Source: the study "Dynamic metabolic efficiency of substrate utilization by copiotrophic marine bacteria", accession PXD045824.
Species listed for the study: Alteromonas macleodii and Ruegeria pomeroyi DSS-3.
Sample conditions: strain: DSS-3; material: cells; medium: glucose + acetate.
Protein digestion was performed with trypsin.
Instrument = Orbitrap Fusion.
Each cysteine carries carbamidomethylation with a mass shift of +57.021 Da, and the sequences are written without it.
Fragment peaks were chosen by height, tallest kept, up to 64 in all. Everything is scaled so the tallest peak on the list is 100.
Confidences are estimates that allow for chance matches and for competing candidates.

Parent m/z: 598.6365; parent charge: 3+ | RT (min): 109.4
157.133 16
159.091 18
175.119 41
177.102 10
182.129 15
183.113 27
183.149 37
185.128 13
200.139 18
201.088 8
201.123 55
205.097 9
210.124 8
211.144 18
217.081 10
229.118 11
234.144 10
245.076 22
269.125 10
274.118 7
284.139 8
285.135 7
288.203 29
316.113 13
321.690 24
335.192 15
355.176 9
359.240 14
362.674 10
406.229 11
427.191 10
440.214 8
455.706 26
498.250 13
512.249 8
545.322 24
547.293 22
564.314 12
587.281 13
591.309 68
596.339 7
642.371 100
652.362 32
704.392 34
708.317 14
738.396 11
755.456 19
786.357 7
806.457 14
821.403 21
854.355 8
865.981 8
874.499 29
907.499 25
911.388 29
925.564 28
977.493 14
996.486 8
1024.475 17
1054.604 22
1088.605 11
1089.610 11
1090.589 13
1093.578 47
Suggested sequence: DGFGNPIWTNKFEIR
Probability correct: 0.99
Also possible: n/a
Formula: C83H120N22O23
Matched intensity: 19%
Backbone bonds with an ion: 7 of 14
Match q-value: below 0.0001
Protein's organism: Ruegeria pomeroyi
Observed mass: 1792.888 Da
Order not fixed by the main ion series: D1-N5, P6-I7, N10-K11, F12-E13
Annotation:
- y1, 175.12
- y2, 288.20
- y4, 564.31
- y6, 806.46
- y7, 907.50
- y8, 1093.58
- y8^2, 547.29
- y10^2, 652.36
- imm(W), 159.09
Probably co-isolated: QVTEFHEGILPWALR, charge 3, m/z 599.32; its peaks: y3 359.24, y4 545.32, y5 642.37, y6 755.46, y8 925.56, y9 1054.60